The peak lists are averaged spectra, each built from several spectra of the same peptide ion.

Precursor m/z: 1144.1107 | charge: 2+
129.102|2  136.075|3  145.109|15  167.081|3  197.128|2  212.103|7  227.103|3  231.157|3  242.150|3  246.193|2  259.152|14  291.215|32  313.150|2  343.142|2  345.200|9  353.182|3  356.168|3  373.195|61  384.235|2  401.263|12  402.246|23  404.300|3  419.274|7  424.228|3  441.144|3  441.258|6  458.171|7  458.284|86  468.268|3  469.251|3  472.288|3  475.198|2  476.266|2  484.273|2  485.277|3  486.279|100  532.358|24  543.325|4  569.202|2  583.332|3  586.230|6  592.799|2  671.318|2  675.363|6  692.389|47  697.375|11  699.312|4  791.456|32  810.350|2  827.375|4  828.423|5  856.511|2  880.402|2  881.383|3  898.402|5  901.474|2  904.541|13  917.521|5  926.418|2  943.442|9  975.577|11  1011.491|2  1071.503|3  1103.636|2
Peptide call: (itraq4)-NNLPNMDQLQAIVC(cam)LQK(itraq4) 99%
Elemental formula: C92[13C]6H167N27[15N]2O29S2
Bonds covered: 16 of 16
Ion assignments: y1 (291.215); y2 (419.274); y3 (532.358); y4 (692.389); y5 (791.456); y6 (904.541); y7 (975.577); y8 (1103.636); y14^2+ (901.474); b1 (259.152); b2 (373.195); b3 (486.279); b4 (583.332); b5 (697.375); b6 (828.423); b7 (943.442); b8 (1071.503); y2-18 (401.263); y2-17 (402.246); y4-17 (675.363); b2-17 (356.168); b3-18 (468.268); b3-17 (469.251); b7-17 (926.418); a1 (231.157); a2 (345.200); a3 (458.284); int. PN (212.103); int. QL (242.150); int. PNM (343.142); int. PNMD (458.171); int. PNMDQ (586.230); int. PNMDQL (699.312); tag ion (145.109)

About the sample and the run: Sample species: Plasmodium falciparum. Precursor fragmentation: HCD.